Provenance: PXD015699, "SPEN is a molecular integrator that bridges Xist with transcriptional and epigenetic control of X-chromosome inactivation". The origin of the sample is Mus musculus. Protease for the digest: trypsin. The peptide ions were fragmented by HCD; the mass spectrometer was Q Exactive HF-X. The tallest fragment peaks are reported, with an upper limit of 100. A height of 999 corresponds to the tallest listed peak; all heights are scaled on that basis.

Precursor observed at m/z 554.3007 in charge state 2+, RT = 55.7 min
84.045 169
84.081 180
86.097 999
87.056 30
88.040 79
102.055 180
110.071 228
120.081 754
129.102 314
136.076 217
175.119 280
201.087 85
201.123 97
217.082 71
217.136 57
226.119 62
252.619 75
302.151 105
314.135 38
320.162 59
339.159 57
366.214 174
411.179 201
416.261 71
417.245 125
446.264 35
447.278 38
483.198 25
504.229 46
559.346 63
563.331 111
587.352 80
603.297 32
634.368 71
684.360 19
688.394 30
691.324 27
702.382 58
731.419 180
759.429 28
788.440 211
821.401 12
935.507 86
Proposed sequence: ATFGPAFAAVR, probability 99%
Mods: none | Chemical formula: C52H78N14O13 | Monoisotopic mass: 1106.5873 Da | Error: -0.4 ppm | Explained intensity: 37% | Bonds covered: 7 of 10 | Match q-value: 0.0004 | Protein match: ATP-dependent DNA helicase DDX11 (Ddx11, Q6AXC6) | Species: Mus musculus | Precursor neutral mass: 1106.587 Da | Residues whose order the peaks leave open: A1-T2, A8-V10
Peak annotations: 120.081 is F immonium, 175.119 is y1, 226.119 is internal GPA, 302.151 is b3-H2O, 320.162 is b3, 366.214 is y7(2+), 416.261 is y4, 563.331 is y5, 634.368 is y6, 731.419 is y7, 788.440 is y8, 935.507 is y9
Looks chimeric with: HGATHVFASKESEITDEDIDGILER, 5+, precursor 554.67. Ions: 417.245 is y3, 504.229 is b5, 587.352 is y5, 603.297 is b6, 702.382 is y6, 821.401 is b8